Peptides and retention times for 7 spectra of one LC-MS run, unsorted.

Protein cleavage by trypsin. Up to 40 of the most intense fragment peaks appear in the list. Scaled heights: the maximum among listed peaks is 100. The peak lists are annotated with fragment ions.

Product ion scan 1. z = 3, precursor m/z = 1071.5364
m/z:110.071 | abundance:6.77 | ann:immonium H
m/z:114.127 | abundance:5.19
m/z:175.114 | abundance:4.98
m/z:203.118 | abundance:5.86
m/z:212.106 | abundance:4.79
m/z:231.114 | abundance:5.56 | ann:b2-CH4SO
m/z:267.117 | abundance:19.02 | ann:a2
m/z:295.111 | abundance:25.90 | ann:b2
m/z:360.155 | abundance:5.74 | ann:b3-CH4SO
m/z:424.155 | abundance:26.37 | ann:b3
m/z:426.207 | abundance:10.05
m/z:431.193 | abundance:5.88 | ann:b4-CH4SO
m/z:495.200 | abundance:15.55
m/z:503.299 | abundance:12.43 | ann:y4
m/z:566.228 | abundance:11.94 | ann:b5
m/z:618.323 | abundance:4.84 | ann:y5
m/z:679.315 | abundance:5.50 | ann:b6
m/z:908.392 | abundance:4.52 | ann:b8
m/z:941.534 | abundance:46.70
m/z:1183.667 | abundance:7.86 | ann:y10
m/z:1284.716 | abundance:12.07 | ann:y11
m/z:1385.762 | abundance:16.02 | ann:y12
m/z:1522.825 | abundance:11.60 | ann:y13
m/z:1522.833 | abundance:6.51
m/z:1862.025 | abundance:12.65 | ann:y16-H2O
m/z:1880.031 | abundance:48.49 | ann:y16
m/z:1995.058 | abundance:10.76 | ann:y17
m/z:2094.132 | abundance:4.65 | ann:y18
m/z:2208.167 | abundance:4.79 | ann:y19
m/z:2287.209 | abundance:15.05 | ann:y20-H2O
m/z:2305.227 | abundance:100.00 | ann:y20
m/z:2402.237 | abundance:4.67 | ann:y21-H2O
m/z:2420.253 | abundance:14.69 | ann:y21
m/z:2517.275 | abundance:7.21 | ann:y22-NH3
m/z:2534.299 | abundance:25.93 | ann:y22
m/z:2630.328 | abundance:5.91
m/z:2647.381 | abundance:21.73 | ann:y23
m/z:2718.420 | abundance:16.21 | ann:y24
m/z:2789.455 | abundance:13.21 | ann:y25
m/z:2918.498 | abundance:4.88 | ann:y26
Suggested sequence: M(ox)FEAALNDPNVDPLFHTTIEPLLDITNR
Posterior probability: 99%
Elution time: 82.1 minutes

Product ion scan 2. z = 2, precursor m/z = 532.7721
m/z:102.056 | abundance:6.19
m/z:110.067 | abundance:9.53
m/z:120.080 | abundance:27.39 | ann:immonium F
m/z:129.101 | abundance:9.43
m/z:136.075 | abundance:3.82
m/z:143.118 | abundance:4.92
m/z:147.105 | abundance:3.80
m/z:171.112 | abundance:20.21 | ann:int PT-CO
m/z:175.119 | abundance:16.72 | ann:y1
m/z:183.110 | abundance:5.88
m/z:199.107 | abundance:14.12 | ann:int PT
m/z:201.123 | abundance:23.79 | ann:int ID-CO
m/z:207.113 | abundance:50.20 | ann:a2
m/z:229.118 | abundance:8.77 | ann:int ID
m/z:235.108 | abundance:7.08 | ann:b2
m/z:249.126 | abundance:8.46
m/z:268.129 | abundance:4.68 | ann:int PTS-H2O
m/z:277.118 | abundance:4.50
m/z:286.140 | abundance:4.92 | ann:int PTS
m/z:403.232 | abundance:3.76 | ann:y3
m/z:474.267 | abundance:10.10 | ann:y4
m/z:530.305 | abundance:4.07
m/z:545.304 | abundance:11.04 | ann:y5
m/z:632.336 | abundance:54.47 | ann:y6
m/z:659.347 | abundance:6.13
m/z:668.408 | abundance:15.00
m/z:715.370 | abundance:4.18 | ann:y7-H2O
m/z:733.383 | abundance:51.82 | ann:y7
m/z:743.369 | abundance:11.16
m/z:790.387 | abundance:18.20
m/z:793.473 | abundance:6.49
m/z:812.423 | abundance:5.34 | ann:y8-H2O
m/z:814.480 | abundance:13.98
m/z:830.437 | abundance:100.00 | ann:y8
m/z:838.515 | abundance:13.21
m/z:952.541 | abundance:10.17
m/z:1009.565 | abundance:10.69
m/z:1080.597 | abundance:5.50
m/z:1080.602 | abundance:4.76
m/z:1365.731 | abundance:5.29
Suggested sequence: SFPTSAAIDR
Posterior probability: 99%
Elution time: 16.8 minutes

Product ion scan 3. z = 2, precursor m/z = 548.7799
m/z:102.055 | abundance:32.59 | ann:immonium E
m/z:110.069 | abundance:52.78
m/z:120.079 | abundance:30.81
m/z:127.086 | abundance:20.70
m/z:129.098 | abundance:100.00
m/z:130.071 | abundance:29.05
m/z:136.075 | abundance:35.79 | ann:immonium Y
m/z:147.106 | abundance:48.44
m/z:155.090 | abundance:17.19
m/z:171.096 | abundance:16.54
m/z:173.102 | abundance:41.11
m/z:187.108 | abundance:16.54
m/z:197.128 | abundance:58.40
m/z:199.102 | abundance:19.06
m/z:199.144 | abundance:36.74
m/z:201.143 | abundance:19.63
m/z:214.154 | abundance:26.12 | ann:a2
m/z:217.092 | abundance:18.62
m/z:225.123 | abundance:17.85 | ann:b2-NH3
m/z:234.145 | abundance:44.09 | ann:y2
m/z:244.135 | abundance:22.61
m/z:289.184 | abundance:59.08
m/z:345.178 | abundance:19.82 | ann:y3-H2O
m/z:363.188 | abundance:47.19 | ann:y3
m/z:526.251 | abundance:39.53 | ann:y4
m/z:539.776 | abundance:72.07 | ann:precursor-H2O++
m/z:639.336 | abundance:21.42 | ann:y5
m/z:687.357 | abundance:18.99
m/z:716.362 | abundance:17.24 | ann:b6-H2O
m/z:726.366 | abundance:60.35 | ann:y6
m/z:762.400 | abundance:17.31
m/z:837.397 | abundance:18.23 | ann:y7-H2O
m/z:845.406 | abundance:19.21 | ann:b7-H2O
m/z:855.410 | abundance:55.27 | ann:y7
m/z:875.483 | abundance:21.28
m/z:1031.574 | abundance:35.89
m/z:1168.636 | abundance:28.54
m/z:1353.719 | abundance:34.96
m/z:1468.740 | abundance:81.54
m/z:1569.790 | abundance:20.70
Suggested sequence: QLESLYESK
Posterior probability: 99%
Elution time: 13.8 minutes

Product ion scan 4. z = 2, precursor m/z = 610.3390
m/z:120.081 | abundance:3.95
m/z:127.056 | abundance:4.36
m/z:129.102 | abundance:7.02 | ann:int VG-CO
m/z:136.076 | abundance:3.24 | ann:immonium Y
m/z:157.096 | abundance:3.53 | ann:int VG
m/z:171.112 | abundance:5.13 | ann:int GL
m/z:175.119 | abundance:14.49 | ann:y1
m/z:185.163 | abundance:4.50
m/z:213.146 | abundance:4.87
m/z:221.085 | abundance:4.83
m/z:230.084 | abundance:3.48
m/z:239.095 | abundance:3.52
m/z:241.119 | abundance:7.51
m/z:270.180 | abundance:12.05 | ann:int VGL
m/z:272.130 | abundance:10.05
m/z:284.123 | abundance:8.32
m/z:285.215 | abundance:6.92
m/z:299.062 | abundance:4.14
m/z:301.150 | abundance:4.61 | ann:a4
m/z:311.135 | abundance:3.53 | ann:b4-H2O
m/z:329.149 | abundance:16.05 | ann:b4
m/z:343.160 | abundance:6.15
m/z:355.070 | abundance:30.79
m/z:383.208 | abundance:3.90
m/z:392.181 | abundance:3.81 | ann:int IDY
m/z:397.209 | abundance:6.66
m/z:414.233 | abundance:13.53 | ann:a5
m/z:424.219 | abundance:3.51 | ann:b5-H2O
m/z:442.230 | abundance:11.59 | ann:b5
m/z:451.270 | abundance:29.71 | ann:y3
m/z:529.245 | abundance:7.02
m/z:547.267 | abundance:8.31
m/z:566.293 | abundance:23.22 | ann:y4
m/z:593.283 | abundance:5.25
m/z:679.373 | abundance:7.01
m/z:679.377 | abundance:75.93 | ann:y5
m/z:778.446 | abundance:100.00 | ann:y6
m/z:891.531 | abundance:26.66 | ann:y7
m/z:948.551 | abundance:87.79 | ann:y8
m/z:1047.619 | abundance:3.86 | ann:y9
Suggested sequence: GDVGLVIDYIR
Posterior probability: 99%
Elution time: 52.1 minutes

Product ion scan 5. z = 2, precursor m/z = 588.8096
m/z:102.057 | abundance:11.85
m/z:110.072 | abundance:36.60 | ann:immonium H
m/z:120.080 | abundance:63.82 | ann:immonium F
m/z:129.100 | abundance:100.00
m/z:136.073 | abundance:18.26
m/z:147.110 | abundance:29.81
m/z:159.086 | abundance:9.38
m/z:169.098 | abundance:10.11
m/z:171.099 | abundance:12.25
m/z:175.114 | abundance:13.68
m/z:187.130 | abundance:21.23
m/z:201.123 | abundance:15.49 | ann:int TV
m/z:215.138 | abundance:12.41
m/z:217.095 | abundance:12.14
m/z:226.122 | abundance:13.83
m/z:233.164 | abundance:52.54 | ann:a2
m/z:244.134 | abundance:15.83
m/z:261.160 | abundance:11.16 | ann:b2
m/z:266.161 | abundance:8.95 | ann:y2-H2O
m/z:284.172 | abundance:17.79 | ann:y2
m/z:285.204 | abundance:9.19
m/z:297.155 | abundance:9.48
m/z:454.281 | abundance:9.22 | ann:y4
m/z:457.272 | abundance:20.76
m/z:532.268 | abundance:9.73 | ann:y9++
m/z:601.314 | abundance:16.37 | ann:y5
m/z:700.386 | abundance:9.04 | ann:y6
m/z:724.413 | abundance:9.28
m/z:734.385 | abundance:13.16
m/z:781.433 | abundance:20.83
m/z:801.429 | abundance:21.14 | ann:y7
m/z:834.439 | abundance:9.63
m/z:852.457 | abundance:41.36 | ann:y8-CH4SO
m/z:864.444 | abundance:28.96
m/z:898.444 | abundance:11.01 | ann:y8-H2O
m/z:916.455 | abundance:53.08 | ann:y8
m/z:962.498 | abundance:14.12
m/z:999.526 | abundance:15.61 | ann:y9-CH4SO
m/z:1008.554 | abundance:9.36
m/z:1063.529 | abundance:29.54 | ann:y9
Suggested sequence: IFDTVM(ox)GIHK
Posterior probability: 99%
Elution time: 15.4 minutes

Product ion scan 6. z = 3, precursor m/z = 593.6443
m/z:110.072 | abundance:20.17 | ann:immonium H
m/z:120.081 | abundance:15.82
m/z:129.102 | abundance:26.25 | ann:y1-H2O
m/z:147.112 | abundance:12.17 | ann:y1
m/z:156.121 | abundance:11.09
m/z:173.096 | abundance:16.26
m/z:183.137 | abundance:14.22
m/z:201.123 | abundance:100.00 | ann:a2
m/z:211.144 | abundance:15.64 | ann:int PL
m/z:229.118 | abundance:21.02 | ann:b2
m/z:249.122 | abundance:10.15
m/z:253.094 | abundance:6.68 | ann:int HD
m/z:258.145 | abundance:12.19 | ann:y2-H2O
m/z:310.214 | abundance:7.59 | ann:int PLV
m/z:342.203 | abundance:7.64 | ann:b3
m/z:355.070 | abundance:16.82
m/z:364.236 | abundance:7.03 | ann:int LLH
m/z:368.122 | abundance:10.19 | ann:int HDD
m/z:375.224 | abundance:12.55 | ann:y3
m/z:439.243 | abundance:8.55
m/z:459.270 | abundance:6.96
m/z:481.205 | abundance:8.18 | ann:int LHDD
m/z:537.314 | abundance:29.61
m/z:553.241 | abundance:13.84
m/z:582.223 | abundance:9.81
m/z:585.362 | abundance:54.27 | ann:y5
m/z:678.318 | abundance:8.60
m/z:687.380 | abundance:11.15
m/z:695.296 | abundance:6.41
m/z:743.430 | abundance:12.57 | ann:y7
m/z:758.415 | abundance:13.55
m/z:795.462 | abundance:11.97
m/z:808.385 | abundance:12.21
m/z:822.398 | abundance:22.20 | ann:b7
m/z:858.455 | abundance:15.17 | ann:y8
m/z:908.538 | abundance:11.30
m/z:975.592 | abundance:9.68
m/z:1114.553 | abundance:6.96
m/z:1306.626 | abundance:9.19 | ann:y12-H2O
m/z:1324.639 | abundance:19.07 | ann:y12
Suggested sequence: DILLHDDVDGTPLVEK
Posterior probability: 99%
Elution time: 39.8 minutes

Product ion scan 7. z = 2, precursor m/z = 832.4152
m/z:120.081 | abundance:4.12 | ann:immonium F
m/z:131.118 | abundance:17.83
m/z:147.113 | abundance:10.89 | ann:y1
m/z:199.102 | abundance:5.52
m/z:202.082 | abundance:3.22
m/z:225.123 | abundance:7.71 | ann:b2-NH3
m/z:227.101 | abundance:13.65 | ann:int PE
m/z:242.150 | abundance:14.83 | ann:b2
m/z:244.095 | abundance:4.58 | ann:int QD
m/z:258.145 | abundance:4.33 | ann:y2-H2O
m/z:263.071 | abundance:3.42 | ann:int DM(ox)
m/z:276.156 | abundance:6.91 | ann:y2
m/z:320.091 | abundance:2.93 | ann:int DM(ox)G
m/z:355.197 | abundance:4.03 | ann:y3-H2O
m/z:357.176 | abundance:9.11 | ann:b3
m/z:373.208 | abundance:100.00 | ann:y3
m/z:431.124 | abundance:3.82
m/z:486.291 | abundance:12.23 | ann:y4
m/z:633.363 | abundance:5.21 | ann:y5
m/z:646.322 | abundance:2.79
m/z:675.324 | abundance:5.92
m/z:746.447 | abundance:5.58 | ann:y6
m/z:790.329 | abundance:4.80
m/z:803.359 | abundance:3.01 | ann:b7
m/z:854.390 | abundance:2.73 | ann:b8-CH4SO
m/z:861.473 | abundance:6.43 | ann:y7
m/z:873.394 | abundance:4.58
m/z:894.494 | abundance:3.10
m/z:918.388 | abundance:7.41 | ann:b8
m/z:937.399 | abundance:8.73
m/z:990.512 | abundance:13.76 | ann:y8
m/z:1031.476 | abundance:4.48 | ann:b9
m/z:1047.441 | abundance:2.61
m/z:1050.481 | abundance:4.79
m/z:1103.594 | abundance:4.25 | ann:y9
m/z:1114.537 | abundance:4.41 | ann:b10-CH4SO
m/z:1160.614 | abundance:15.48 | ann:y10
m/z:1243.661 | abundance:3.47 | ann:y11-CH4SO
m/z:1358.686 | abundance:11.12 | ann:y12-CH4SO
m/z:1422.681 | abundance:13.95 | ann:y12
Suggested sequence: LQDM(ox)GLEDLFIPEK
Posterior probability: 99%
Elution time: 57.7 minutes